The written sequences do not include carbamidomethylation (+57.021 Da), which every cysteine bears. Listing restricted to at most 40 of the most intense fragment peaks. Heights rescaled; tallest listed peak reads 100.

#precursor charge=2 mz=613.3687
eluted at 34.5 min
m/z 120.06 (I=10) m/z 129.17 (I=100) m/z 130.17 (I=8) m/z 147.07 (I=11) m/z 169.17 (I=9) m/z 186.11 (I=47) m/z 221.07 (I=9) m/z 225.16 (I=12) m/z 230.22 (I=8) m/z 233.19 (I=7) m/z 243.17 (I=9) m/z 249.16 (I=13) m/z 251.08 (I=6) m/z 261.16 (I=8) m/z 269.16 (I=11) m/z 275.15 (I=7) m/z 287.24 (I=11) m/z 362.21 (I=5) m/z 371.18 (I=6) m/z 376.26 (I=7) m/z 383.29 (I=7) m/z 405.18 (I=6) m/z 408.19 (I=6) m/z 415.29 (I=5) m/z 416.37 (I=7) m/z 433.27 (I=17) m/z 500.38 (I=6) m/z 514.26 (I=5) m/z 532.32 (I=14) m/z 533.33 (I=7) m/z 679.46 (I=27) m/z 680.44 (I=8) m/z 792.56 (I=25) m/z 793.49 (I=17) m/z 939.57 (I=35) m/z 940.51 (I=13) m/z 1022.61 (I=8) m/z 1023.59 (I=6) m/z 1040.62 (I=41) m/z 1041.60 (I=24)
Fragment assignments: {"y1+ +K": 147.07, "y2+ +K": 275.15, "y3+ +T": 376.26, "y4+ +G": 433.27, "y5+ +V": 532.32, "y6+ +F": 679.46, "y7+ +L": 792.56, "y8+ +F": 939.57, "y9+ +T": 1040.62, "b2+ +GK": 186.11, "b3+ +T": 287.24, "b7+": 793.49, "y1-H2O+": 129.17, "y4-H2O+": 415.29, "y5-H2O+": 514.26, "y9-H2O+": 1022.61, "b2-NH3+": 169.17, "b3-H2O+": 269.16, "imm F": 120.06, "y6+ iso1": 680.44, "y8+ iso1": 940.51, "y9+ iso1": 1041.60}
Proposed sequence: GKTFLFVGTKK (99%)
PTMs: none; Matched intensity: 77%; Bonds covered: 9 of 10; Stretches of unproven order: G1-K2

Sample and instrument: The analysed material came from Chlamydomonas reinhardtii. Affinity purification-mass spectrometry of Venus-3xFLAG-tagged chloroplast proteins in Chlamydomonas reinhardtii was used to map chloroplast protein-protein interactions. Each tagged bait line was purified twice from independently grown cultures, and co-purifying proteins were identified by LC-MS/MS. Sample details: material: cells; genotype: expressing Venus-3xFLAG-tagged chloroplast protein; treatment: anti-FLAG affinity purification; medium: TP medium, air bubbling, 150 umol photons m-2 s-1 light; extract: FLAG pull-down eluate, in-gel tryptic digest. For digestion, trypsin was used. Spectra from Orbitrap Fusion Lumos. MS2 resolution: low (0.5 m/z tolerance).